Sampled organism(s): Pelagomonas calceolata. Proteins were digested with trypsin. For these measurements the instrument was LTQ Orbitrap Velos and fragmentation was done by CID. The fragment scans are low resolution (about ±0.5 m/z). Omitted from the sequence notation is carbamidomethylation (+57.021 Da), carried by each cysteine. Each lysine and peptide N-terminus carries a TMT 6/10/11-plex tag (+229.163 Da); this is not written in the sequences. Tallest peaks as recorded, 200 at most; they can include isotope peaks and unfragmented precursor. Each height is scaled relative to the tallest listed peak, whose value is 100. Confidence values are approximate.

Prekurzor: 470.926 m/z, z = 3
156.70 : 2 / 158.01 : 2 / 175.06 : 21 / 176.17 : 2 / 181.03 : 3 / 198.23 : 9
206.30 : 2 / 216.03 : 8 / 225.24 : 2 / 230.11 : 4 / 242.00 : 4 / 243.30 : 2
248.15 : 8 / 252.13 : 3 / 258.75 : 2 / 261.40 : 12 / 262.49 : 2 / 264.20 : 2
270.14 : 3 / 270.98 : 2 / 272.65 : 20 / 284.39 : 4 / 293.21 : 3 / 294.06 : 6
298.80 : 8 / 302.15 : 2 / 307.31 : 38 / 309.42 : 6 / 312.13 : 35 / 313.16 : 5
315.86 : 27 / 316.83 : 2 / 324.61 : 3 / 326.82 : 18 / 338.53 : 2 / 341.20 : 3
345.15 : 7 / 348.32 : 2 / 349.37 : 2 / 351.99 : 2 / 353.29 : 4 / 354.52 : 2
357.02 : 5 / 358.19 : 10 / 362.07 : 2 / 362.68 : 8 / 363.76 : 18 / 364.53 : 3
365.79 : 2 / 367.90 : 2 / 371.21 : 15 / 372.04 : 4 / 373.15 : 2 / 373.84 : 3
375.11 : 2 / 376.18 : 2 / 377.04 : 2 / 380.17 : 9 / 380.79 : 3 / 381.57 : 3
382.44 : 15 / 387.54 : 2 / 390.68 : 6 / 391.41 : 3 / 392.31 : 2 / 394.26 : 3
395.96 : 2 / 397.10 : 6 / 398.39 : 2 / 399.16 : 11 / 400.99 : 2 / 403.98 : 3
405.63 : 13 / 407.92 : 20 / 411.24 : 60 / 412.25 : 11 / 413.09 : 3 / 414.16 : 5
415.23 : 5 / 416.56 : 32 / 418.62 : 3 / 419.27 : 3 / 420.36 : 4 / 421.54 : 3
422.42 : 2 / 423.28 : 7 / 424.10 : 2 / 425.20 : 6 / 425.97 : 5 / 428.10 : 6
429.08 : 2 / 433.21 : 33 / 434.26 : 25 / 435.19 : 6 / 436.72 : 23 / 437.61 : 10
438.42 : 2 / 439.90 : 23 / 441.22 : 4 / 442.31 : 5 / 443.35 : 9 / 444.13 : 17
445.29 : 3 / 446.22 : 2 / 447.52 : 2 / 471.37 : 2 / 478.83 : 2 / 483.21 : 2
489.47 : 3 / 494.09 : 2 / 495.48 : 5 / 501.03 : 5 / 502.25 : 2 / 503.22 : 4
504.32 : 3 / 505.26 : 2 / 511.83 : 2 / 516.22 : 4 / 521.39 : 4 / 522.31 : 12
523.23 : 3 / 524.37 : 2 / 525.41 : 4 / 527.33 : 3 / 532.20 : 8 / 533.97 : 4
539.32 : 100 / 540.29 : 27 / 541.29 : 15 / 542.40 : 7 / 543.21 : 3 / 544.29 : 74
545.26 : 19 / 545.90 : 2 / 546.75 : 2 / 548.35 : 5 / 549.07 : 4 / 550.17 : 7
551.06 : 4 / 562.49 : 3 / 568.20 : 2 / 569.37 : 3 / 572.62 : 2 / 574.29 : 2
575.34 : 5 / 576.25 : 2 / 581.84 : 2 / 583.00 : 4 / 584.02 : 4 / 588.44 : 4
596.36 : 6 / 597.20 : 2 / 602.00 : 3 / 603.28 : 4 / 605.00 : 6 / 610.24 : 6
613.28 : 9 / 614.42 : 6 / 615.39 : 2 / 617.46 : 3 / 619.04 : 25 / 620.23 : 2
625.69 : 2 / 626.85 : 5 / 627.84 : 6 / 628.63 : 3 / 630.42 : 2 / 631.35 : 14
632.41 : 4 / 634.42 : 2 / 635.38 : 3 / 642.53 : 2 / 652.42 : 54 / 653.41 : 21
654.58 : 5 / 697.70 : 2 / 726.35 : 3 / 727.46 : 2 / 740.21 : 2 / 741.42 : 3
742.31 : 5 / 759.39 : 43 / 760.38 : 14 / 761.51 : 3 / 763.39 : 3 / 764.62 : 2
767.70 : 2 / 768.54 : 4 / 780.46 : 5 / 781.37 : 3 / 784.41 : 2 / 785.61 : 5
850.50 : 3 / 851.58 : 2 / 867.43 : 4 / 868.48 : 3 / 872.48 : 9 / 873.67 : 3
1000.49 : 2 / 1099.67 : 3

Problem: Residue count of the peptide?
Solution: Its length is 10 residues.

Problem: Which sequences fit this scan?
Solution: DAQSQLQVHR - 99%

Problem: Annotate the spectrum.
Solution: {"539.32": "y4", "544.29": "b3", "411.24": "y3", "652.42": "y5", "759.39": "b5", "312.13": "y2", "540.29": "y4 13C", "619.04": "b9^2+", "436.72": "b6^2+", "175.06": "y1", "653.41": "y5 13C", "272.65": "b3^2+", "545.26": "b3 13C", "326.82": "y5^2+", "371.21": "b5-H2O^2+", "760.38": "b5 13C", "631.35": "b4", "522.31": "y4-NH3", "412.25": "y3 13C", "872.48": "b6", "380.17": "b5^2+", "613.28": "b4-H2O", "345.15": "b1", "780.46": "y6", "632.41": "b4 13C", "1099.67": "b8", "781.37": "y6 13C", "873.67": "b6 13C", "523.23": "y4-NH3 13C", "1000.49": "b7"}

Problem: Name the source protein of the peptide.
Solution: Uncharacterized protein (PECAL_6P03260, A0A8J2SZN3), residues 158 to 167.

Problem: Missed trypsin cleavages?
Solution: No missed sites.

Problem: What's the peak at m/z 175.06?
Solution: Ion y1 is the peak at m/z 175.06: the last residue (R), charge 1+.

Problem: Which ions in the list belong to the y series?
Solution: y1, y2, y3, y4, y5 and y6.